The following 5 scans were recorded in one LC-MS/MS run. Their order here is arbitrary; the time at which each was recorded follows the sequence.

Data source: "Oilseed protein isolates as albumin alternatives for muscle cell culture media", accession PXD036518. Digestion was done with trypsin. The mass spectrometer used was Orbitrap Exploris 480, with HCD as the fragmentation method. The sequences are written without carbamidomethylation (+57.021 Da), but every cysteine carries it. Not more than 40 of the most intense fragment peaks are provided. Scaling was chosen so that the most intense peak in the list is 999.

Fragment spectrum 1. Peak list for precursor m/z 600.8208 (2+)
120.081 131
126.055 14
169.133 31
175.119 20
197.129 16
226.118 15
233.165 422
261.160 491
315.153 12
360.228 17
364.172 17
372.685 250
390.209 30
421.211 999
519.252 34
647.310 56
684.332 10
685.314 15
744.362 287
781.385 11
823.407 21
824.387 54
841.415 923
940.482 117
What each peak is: 120.081 [imm. F]; 169.133 [internal VP-CO]; 175.119 [y1]; 197.129 [internal VP]; 226.118 [internal PQ]; 233.165 [a2]; 261.160 [b2]; 315.153 [y5-H2O++]; 360.228 [b3]; 364.172 [y6-NH3++]; 372.685 [y6++]; 390.209 [y3]; 421.211 [y7++]; 519.252 [y4]; 647.310 [y5]; 744.362 [y6]; 823.407 [y7-H2O]; 824.387 [y7-NH3]; 841.415 [y7]; 940.482 [y8]
Proposed sequence: FLVPPQESQR
Confidence: 99%
Recorded at 40.9 min

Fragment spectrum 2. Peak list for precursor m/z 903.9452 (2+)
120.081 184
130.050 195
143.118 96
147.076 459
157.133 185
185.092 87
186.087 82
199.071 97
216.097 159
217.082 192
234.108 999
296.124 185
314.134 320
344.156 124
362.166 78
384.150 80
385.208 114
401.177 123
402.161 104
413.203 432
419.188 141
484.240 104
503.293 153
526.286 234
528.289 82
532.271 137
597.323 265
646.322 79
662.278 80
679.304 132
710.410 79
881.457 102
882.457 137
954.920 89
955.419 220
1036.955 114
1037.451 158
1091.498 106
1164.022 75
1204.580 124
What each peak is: 130.050 [y1-NH3]; 147.076 [y1]; 157.133 [a2]; 185.092 [internal PS]; 186.087 [internal GQ]; 216.097 [y2-H2O]; 217.082 [y2-NH3]; 234.108 [y2]; 296.124 [internal PSE-H2O]; 314.134 [internal PSE]; 344.156 [y3-H2O]; 362.166 [y3]; 401.177 [y4-H2O]; 402.161 [y4-NH3]; 413.203 [internal PSEV]; 419.188 [y4]; 526.286 [internal PSEVL]; 532.271 [y5]; 597.323 [b6]; 710.410 [b7]
Proposed sequence: AIPSEVLSNSYNLGQSQ
Confidence: 99%
Recorded at 56.5 min

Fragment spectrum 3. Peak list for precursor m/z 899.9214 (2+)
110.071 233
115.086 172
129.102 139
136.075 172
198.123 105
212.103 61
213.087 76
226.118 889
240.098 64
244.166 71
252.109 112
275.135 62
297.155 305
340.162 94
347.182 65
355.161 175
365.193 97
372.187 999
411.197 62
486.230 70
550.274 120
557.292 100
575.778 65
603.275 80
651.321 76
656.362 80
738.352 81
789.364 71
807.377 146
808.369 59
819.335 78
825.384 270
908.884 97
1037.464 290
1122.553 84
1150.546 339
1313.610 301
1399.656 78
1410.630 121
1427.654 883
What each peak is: 110.071 [imm. H]; 136.075 [imm. Y]; 198.123 [internal PQ-CO]; 212.103 [internal NP]; 213.087 [internal PD]; 226.118 [internal PQ]; 252.109 [b2]; 275.135 [y3]; 297.155 [internal PQA]; 340.162 [internal NPQ]; 347.182 [b3-H2O]; 355.161 [y4-NH3]; 365.193 [b3]; 372.187 [y4]; 411.197 [internal NPQA]; 486.230 [y5]; 550.274 [b5]; 575.778 [b11++]; 603.275 [internal PDIYN]; 651.321 [b6]; 738.352 [b7]; 807.377 [b8-H2O]; 825.384 [b8]; 1037.464 [b10]; 1122.553 [a11]; 1150.546 [b11]; 1313.610 [b12]; 1399.656 [a13]; 1410.630 [b13-NH3]; 1427.654 [b13]
Proposed sequence: HNIGQTSSPDIYNPQAG
Confidence: 99%
Recorded at 40.8 min

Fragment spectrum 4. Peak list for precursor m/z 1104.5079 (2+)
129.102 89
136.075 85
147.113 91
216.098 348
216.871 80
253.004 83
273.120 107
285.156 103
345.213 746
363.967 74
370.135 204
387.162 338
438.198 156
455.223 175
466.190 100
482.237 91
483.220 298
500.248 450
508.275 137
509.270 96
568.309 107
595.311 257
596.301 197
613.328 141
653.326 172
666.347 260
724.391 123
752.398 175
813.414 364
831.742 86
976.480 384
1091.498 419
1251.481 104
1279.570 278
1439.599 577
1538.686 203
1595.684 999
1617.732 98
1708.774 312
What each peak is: 129.102 [y1-H2O]; 136.075 [imm. Y]; 147.113 [y1]; 216.098 [b2]; 273.120 [b3]; 285.156 [internal GNL]; 345.213 [y3]; 370.135 [b4-NH3]; 387.162 [b4]; 482.237 [b5-H2O]; 483.220 [b5-NH3]; 500.248 [b5]; 508.275 [y4]; 595.311 [y5]; 596.301 [b6-NH3]; 613.328 [b6]; 653.326 [b7-NH3]; 666.347 [y6]; 752.398 [b8-NH3]; 813.414 [y7]; 976.480 [y8]; 1091.498 [y9]; 1279.570 [y11]; 1439.599 [y12]; 1538.686 [y13]; 1595.684 [y14]; 1708.774 [y15]
Proposed sequence: NTGNLLGVCGMN(+0.98)YFASYPTK
Confidence: 99%
Recorded at 58.7 min

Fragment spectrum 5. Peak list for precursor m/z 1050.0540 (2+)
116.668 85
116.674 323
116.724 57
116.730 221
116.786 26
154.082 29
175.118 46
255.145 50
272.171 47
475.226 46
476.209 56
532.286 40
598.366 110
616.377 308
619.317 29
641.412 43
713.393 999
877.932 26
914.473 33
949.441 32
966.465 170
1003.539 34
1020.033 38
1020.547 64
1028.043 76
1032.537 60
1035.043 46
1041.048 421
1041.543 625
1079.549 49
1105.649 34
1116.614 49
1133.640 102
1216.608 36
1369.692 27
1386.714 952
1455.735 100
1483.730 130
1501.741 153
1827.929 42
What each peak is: 175.118 [y1]; 255.145 [y2-NH3]; 272.171 [y2]; 532.286 [y4]; 598.366 [b5]; 619.317 [y5]; 713.393 [b6]; 877.932 [y15-NH3++]; 914.473 [b16++]; 949.441 [y8-NH3]; 966.465 [y8]; 1020.547 [b9]; 1041.048 [precursor-H2O++]; 1041.543 [precursor-NH3++]; 1079.549 [y9]; 1105.649 [a10]; 1116.614 [b10-NH3]; 1133.640 [b10]; 1216.608 [y10]; 1369.692 [y12-NH3]; 1386.714 [y12]; 1483.730 [y13-H2O]; 1501.741 [y13]; 1827.929 [b16]
Proposed sequence: LTLNRN(+0.98)GLHLPSYSPYPR
Confidence: 99%
Recorded at 47.3 min